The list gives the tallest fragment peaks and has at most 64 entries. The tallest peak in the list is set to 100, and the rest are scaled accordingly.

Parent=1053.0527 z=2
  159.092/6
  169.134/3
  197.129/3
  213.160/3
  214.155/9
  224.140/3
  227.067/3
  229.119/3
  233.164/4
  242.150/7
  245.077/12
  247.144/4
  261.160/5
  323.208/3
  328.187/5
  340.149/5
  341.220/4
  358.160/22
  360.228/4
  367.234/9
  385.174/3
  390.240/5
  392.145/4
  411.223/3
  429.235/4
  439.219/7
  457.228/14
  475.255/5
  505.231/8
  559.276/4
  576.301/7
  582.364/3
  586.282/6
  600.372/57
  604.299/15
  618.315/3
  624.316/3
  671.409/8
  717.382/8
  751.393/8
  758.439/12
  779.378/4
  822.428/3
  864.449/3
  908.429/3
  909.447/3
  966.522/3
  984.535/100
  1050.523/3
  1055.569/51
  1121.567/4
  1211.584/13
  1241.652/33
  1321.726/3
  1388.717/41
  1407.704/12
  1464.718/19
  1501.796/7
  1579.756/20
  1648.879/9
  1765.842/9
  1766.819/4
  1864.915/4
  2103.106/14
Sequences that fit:
* EDLVFIFWAPESAPLK(fo)SK [0.85]
* EDLVFIFWAPESAPLKSK(fo) [0.05]
The fragments leave the site open.
Modified residues: formylation on K16; Formula: C101H149N21O28; Calculated monoisotopic mass: 2104.0881 Da; Error: +1.3 ppm; Explained intensity: 73%; Bond coverage: 11 of 17; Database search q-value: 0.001; Order not fixed by the main ion series: E1-D2, P10-E11, P14-K18
Fragment matches (top candidate): 600.372 (y5); 671.409 (y6); 758.439 (y7); 984.535 (y9); 1055.569 (y10); 1241.652 (y11); 1388.717 (y12); 1501.796 (y13); 1648.879 (y14); 245.077 (b2); 358.160 (b3); 457.228 (b4); 604.299 (b5); 717.382 (b6); 864.449 (b7); 1050.523 (b8); 1121.567 (b9); 582.364 (y5-H2O); 966.522 (y9-H2O); 227.067 (b2-H2O); 340.149 (b3-H2O); 439.219 (b4-H2O); 586.282 (b5-H2O); 429.235 (a4); 576.301 (a5); 213.160 (LV internal); 229.119 (DL internal); 233.164 (FI-CO internal); 247.144 (VF internal); 261.160 (FI internal); 328.187 (DLV internal); 360.228 (LVF internal); 367.234 (PLK(fo) internal); 385.174 (APES internal); 475.255 (DLVF internal); 159.092 (immonium W)

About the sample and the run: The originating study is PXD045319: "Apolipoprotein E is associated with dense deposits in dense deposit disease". The sample was taken from Homo sapiens. Recorded for this sample: material: laser-microdissected glomeruli (FFPE kidney biopsy); clinical group: C3 glomerulonephritis. Protease used: trypsin.